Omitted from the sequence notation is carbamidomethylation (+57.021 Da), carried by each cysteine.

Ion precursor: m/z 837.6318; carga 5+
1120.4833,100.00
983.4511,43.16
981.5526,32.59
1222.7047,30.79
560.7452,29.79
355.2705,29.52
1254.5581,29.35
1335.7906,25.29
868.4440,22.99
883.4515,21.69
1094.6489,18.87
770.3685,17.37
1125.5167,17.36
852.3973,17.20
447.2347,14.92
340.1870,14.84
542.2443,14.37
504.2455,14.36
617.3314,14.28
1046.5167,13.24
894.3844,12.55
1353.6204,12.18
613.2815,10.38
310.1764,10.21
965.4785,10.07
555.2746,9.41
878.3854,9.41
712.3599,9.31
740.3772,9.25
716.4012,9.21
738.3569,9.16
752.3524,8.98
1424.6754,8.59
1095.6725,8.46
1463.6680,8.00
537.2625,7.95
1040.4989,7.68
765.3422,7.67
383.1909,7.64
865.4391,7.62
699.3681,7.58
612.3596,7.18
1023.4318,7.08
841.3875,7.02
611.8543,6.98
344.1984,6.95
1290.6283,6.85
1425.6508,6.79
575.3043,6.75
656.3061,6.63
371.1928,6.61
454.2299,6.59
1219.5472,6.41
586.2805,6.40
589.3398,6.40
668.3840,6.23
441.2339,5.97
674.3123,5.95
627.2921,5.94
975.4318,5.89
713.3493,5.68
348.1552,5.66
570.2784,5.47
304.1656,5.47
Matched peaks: y16++ = 983.45, b9 = 981.55, b11 = 1222.70, b3 = 355.27, y9 = 1254.56, b12 = 1335.79, b10 = 1094.65, y8 = 1125.52, y6 = 852.40, y3 = 447.23, PLE internal = 340.19, PLESD internal = 542.24, y10 = 1353.62, PLESDA internal = 613.28, y2 = 310.18, y7 = 965.48, PSPTAT internal = 555.27, y14++ = 878.39, y5 = 738.36, y11 = 1424.68, PSPT internal = 383.19, b11++ isotope = 612.36, b11++ = 611.85, PTAT internal = 371.19, PSPTA internal = 454.23, PTATSQ internal = 586.28, PTLE internal = 441.23, PTLEE internal = 570.28
Suggested sequence: KIIPTLEEGLQLPSPTATSQLPLESDAVECLNYQHYK via the M+1 peak [0.85]; anything else [0.15]
Modifications: only the fixed ones; Theoretical neutral mass: 4182.1195 Da; Explained intensity: 49%; Cleavages seen: 16 of 36; Taxon: Homo sapiens; Order taken from the database: K1-I3, P4-G9, P13-L21, P22-L23, E24-D26, Y33-Q34, Y36-K37

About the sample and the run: Biological source: Homo sapiens. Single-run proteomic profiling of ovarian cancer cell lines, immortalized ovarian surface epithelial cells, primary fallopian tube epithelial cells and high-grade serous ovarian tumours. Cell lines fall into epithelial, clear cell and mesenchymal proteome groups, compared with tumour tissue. Conditions of this sample: material: cell line; strain: OVSAHO. Proteins were digested with trypsin. Dissociation method: HCD.